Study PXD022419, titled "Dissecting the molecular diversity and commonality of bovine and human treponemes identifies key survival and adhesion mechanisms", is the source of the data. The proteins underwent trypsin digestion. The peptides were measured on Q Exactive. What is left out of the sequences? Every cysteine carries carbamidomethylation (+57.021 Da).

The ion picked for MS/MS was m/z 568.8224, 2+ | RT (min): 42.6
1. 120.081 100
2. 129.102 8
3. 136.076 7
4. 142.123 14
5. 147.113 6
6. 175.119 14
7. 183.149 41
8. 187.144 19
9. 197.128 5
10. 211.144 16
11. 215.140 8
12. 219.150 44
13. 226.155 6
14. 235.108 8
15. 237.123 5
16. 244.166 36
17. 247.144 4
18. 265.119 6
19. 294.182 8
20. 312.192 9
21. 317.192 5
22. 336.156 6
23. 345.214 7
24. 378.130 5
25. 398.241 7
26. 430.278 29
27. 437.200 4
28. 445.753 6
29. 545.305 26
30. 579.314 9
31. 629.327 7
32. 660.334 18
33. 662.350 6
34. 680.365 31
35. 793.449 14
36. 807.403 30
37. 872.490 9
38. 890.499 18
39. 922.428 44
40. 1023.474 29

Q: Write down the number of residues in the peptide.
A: It contains 10 residues.

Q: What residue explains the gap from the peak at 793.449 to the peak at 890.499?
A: Between the peaks lies a gap of 97.050, matching proline (P), for which the residue mass is 97.053.

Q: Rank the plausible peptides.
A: FVPLTYATPK
Posterior probability: 99%

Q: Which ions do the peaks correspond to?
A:
m/z 120.08: Imm-F
m/z 219.15: a_2
m/z 183.15: internal PL-CO
m/z 244.17: y_2
m/z 680.37: y_6
m/z 890.50: y_8
m/z 211.14: internal PL
m/z 793.45: y_7
m/z 312.19: internal PLT
m/z 872.49: y_8-H2O
m/z 579.31: y_5
m/z 129.10: y_1-H2O
m/z 294.18: internal PLT-H2O
m/z 235.11: internal YA
m/z 398.24: y_4-H2O
m/z 345.21: y_3
m/z 136.08: Imm-Y
m/z 226.16: y_2-H2O
m/z 662.35: y_6-H2O
m/z 147.11: y_1
m/z 265.12: internal TY
m/z 445.75: y_8(2+)
m/z 336.16: internal TYA
m/z 237.12: internal TY-CO
m/z 197.13: internal VP
m/z 247.14: b_2
m/z 437.20: internal TYAT
Another precursor seems to contribute: ITDFDDLAAR/2 at m/z 568.78, with y_1 175.12, b_2 215.14, y_3 317.19, y_4 430.28, y_5 545.31, y_6 660.33, y_7 807.40, y_8 922.43, y_9 1023.47